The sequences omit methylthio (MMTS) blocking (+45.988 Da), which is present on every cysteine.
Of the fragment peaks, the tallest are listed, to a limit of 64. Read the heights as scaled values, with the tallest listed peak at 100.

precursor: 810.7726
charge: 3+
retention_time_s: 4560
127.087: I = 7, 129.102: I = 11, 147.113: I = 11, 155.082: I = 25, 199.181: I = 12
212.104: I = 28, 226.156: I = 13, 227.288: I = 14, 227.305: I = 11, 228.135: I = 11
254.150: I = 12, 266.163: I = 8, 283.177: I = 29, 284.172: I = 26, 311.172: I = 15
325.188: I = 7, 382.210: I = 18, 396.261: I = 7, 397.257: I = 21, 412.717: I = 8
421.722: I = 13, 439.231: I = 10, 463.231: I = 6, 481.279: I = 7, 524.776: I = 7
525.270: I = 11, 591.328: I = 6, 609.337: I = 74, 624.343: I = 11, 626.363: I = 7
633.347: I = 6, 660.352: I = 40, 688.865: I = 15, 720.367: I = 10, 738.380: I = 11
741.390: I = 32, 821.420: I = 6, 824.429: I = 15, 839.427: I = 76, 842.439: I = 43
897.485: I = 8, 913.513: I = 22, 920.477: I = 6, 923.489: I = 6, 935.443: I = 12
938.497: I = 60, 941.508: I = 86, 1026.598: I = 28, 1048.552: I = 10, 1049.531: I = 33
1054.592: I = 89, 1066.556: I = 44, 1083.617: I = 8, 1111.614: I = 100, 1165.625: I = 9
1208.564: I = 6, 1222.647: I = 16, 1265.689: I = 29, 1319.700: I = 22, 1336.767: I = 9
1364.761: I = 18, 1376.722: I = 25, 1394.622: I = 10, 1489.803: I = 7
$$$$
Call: LRNELDTVLGPGVQVTEPDLHK
Chance of being right: 0.50
Lower-ranked matches: LRNEIDTVLGPGVQVTEPDLHK (prob. 0.50)
Leucine and isoleucine cannot be told apart here.
Precursor neutral mass: 2429.296 Da
Identified fragments (best match):
* 147.11 = y1 +K
* 284.17 = y2 +H
* 397.26 = y3 +L
* 609.34 = y5 +PD
* 738.38 = y6 +E
* 839.43 = y7 +T
* 938.50 = y8 +V
* 1066.56 = y9 +Q
* 1165.63 = y10 +V
* 1222.65 = y11 +G
* 1319.70 = y12 +P
* 660.35 = y12++
* 1376.72 = y13 +G
* 688.87 = y13++
* 1489.80 = y14 +L
* 626.36 = b5
* 741.39 = b6 +D
* 842.44 = b7 +T
* 421.72 = b7++
* 941.51 = b8 +V
* 1054.59 = b9 +L
* 1111.61 = b10 +G
* 1265.69 = b12 +PG
* 633.35 = b12++
* 1364.76 = b13 +V
* 129.10 = y1-H2O
* 266.16 = y2-H2O
* 591.33 = y5-H2O
* 720.37 = y6-H2O
* 821.42 = y7-H2O
* 1048.55 = y9-H2O
* 1049.53 = y9-NH3
* 524.78 = y9-H2O++
* 525.27 = y9-NH3++
* 127.09 = b2-NH3++
* 824.43 = b7-H2O
* 412.72 = b7-H2O++
* 923.49 = b8-H2O
* 624.34 = b12-H2O++
* 913.51 = a8
* 1026.60 = a9
* 1083.62 = a10
* 1336.77 = a13
* 155.08 = int. GP
* 212.10 = int. GPG
* 228.14 = int. VQ
* 254.15 = int. PGV
* 311.17 = int. GPGV
* 325.19 = int. LGPG
* 382.21 = int. PGVQ
* 463.23 = int. PDLH
* 481.28 = int. PGVQV

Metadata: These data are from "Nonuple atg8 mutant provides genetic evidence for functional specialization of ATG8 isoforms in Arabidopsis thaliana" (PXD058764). The sample analysed here came from Arabidopsis thaliana. Recorded for this sample: strain: Col-0; material: seedlings, 7-day-old; extract: streptavidin pull-down of biotinylated proteins, on-bead trypsin digest. Proteolysis was carried out with trypsin. The peptide ions were fragmented by HCD; the mass spectrometer was Orbitrap Exploris 480.